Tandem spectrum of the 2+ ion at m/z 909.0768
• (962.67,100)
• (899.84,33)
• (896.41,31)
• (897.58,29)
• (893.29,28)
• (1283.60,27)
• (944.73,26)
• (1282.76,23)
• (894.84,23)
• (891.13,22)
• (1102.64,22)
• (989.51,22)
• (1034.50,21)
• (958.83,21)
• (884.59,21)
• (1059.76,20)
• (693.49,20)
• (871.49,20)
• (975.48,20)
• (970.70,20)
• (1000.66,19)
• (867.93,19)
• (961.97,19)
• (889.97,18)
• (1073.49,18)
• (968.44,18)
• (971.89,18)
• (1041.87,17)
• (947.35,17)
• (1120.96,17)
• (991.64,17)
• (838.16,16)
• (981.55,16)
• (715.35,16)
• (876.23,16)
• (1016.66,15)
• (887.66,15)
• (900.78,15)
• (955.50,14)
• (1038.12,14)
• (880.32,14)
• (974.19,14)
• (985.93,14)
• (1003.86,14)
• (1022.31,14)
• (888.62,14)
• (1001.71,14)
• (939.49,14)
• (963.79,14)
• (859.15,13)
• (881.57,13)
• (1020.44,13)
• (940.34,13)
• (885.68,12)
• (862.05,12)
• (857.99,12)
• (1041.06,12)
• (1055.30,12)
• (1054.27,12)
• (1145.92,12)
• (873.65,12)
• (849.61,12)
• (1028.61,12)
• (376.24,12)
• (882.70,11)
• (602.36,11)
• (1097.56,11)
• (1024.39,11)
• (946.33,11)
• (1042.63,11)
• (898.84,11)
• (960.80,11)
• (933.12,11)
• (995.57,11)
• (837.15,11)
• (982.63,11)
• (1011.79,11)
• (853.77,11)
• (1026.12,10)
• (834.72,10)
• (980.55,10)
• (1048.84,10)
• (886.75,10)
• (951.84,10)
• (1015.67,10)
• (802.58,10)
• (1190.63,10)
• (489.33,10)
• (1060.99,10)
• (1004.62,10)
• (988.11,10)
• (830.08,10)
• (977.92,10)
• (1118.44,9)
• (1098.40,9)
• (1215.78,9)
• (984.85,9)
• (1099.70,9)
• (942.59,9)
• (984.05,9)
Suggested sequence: (tmt)-GTTLIINLSSVLK(tmt) [good, 90%]
Mods: a TMT 6/10/11-plex tag on the N-terminus and a TMT 6/10/11-plex tag on K13; Elemental formula: C77[13C]8H151N17[15N]2O23; Monoisotopic mass: 1816.1439 Da; Mass error: -2.7 ppm; Share of listed intensity explained: 9%; Bond coverage: 5 of 12; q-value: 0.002; Measured neutral mass: 1816.139 Da; Residues whose order the peaks leave open: G1-L4, L8-L12
Assignments: [(376.24, "y1+"), (989.51, "y7+"), (1102.64, "y8+"), (1215.78, "y9+"), (602.36, "b4+"), (715.35, "b5+"), (942.59, "b7+"), (489.33, "b3+ or y2+"), (899.84, "precursor-H2O++")]

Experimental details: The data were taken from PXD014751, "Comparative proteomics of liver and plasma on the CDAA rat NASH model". Sample source (organism): Rattus norvegicus. Conditions of this sample: strain: Han Wistar (RjHan:WI); time: 12 weeks on diet; diet: CDAA and CSAA animals mixed in one TMT plex. Digestion was done with trypsin. Instrument and fragmentation method: Orbitrap Fusion Lumos, CID. Fragment tolerance: 0.5 m/z.